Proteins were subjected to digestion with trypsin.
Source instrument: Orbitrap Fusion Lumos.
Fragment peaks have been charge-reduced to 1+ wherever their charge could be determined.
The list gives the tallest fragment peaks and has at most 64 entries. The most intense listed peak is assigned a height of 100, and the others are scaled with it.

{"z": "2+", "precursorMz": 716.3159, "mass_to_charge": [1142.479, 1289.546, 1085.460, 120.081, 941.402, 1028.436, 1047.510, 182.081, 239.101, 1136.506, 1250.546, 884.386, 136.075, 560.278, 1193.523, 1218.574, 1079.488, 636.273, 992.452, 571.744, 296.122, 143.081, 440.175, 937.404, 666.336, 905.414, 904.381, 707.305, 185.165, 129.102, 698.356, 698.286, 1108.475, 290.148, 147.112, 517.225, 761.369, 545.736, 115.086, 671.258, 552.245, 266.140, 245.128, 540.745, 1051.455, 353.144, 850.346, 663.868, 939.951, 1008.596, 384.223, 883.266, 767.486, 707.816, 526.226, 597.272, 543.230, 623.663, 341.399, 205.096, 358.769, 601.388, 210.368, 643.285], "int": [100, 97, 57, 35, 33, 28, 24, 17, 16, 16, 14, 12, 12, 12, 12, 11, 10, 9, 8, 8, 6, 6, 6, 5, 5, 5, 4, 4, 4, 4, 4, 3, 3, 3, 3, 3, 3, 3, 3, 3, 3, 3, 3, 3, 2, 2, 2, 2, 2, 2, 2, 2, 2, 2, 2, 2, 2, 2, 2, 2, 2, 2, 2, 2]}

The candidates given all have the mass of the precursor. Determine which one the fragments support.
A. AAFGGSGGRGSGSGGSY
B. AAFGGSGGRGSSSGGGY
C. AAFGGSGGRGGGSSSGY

B; AAFGGSGGRGSSSGGGY.

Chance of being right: 0.99
What each peak is: 115.086 is a2, 120.081 is imm(F), 136.075 is imm(Y), 143.081 is b2, 182.081 is y1, 205.096 is int(FG), 239.101 is y2, 290.148 is b3, 296.122 is y3, 353.144 is y4, 440.175 is y5, 543.230 is y13 2+, 571.744 is y14 2+, 597.272 is b15 2+, 636.273 is y15-H2O 2+, 671.258 is y8, 707.305 is p-H2O 2+, 761.369 is b9, 884.386 is y10, 905.414 is b11, 941.402 is y11, 992.452 is b12, 1028.436 is y12, 1079.488 is b13, 1085.460 is y13, 1136.506 is b14, 1142.479 is y14, 1193.523 is b15, 1250.546 is b16, 1289.546 is y15